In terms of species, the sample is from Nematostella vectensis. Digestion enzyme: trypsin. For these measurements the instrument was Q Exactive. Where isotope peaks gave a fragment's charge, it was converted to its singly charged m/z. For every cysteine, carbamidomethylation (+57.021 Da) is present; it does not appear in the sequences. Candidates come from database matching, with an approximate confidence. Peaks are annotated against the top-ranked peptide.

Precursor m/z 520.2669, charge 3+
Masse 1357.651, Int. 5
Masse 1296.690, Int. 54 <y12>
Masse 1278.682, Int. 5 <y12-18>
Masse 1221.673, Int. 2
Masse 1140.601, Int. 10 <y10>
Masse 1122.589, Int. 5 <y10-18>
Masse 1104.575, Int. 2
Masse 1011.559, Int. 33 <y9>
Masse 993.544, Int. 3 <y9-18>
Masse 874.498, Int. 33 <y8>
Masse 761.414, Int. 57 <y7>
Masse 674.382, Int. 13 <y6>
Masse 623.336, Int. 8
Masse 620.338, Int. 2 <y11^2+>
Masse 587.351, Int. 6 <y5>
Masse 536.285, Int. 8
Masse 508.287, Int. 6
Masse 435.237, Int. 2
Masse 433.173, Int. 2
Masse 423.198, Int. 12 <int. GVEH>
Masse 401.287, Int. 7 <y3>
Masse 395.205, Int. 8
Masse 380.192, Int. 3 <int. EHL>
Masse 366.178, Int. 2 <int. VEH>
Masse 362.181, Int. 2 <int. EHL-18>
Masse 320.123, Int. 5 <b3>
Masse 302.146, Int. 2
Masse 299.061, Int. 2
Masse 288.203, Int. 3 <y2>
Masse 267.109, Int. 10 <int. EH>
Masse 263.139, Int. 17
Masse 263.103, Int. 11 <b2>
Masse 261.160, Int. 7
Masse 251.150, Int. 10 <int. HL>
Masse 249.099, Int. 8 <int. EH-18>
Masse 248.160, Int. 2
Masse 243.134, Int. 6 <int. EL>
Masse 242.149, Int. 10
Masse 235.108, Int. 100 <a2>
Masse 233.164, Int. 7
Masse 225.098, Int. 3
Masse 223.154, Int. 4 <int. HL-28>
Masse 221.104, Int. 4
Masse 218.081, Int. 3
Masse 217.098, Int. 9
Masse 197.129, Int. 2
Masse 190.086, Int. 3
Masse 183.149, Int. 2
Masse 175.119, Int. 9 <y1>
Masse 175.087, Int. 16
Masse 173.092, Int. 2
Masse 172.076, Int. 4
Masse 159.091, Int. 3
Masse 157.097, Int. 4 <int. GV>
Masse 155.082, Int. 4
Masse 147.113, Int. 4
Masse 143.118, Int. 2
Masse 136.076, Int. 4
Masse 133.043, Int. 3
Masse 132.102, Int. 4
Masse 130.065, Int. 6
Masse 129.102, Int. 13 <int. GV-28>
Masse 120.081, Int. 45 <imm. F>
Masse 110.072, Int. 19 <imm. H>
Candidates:
1) DFGVEHLSSGELLR (near certain)
Mass error: +0.1 ppm
Bond coverage: 11 of 13
Protein's organism: Nematostella vectensis
Observed mass: 1557.779 Da
Stretches of unproven order: D1-F2, G10-E11